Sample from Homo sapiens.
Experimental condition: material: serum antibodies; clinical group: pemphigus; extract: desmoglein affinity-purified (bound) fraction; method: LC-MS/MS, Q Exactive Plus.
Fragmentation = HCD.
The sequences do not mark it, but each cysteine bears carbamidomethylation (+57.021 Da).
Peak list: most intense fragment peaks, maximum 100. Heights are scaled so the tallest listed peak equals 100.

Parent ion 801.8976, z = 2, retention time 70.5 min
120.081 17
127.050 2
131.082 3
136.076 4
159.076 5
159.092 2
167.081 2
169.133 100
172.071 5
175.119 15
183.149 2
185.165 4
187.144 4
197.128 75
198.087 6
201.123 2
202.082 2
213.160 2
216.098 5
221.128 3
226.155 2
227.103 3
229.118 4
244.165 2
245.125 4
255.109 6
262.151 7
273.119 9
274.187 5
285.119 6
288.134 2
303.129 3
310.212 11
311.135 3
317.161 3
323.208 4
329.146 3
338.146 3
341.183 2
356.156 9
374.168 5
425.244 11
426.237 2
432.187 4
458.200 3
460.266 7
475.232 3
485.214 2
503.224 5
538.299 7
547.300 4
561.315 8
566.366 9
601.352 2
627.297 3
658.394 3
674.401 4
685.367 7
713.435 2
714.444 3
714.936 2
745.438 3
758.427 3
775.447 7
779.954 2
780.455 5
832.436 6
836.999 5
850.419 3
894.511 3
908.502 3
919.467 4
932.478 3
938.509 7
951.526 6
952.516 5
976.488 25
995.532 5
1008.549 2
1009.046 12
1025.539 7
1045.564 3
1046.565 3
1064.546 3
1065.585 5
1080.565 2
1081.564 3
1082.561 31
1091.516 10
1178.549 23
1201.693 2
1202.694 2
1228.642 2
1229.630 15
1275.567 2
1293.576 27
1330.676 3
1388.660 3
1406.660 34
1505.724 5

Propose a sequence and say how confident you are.
PVLDSDGSFFLYSR
Assignment confidence: very high

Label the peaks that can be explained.
120.081 -> immonium F, 136.076 -> immonium Y, 169.133 -> a2, 175.119 -> y1, 185.165 -> internal VL-28, 197.128 -> b2, 201.123 -> internal LD-28, 213.160 -> internal VL, 229.118 -> internal LD, 245.125 -> y2-17, 262.151 -> y2, 310.212 -> b3, 538.299 -> y4, 627.297 -> b6, 685.367 -> y5, 832.436 -> y6, 919.467 -> y7, 976.488 -> y8, 1091.516 -> y9, 1178.549 -> y10, 1275.567 -> y11-18, 1293.576 -> y11, 1406.660 -> y12, 1505.724 -> y13